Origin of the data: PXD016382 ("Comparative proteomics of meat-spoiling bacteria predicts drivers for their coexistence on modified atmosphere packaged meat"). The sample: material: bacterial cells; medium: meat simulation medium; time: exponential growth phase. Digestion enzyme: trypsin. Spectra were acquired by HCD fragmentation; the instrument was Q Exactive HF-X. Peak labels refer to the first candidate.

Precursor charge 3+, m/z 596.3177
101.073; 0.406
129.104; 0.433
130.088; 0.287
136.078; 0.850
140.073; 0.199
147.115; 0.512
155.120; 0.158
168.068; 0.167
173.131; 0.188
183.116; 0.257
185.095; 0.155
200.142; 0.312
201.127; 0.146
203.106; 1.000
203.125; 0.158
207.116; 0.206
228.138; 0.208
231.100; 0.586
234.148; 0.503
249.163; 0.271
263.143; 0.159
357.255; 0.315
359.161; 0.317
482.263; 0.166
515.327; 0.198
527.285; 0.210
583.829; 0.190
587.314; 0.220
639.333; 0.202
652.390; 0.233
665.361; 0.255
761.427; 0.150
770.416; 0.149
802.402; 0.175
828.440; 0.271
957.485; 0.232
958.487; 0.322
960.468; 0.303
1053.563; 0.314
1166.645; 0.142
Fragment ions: 147.115 -> y1, 357.255 -> y3, 515.327 -> y5, 652.390 -> y6, 1053.563 -> y9, 527.285 -> y9^2+, 1166.645 -> y10, 583.829 -> y10^2+, 665.361 -> y11^2+, 231.100 -> b2, 359.161 -> b3, 129.104 -> y1-H2O, 130.088 -> y1-NH3, 249.163 -> y5-H2O^2+, 770.416 -> y13-NH3^2+, 203.106 -> a2, 200.142 -> internal-QV-CO, 228.138 -> internal-QV, 263.143 -> internal-VY, 101.073 -> Imm-Q, 136.078 -> Imm-Y
Sequence: TEQVYINTWHGTPLK
Posterior probability: 0.99
Precursor mass error: +14.7 ppm | Share of listed intensity explained: 64% | From protein: Glycosyl transferase family 1 domain-containing protein (CNY62_04685, A0A1D2LXV5) | Protein positions: 123-137 | Precursor neutral mass: 1785.931 Da